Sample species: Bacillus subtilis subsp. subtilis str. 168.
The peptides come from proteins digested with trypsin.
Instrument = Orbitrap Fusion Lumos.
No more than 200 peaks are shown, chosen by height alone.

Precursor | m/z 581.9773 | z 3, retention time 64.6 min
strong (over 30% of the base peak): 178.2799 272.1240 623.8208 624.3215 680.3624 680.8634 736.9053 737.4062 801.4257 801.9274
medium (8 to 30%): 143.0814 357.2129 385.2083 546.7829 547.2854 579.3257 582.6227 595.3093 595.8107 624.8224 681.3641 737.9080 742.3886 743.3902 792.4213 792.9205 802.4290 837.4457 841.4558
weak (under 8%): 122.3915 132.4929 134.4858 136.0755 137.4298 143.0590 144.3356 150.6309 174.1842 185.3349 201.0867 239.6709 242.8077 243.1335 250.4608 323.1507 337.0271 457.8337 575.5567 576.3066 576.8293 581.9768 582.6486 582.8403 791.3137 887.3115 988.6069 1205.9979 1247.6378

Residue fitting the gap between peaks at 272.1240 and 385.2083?
The gap is 113.0843, which matches leucine or isoleucine (L/I), residue mass 113.0841.

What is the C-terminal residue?
Arginine, symbol R.

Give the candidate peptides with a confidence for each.
AAELIGPHNVYSFGIR
Probability correct: 99%

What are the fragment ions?
imm. Y (136.0755); b2 (143.0814); internal-AE (201.0867); internal-EL (243.1335); b3 (272.1240); a4 (357.2129); b4 (385.2083); y9^2+ (546.7829); y9^2+ M+1 (547.2854); parent-17^3+ (576.3066); y5 (579.3257); parent^3+ (581.9768); y10^2+ (595.3093); y10^2+ M+1 (595.8107); y11^2+ (623.8208); y11^2+ M+1 (624.3215); y11^2+ M+2 (624.8224); y12^2+ (680.3624); y12^2+ M+1 (680.8634); y12^2+ M+2 (681.3641); y13^2+ (736.9053); y13^2+ M+1 (737.4062); y13^2+ M+2 (737.9080); y6 (742.3886); y6 M+1 (743.3902); y14-18^2+ (792.4213); y14-18^2+ M+1 (792.9205); y14^2+ (801.4257); y14^2+ M+1 (801.9274); y14^2+ M+2 (802.4290); y7 (841.4558)

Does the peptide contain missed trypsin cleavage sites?
None present.

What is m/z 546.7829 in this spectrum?
The peak at m/z 546.7829 comes from y9^2+, that is, the last 9 residues (HNVYSFGIR), charge 2+.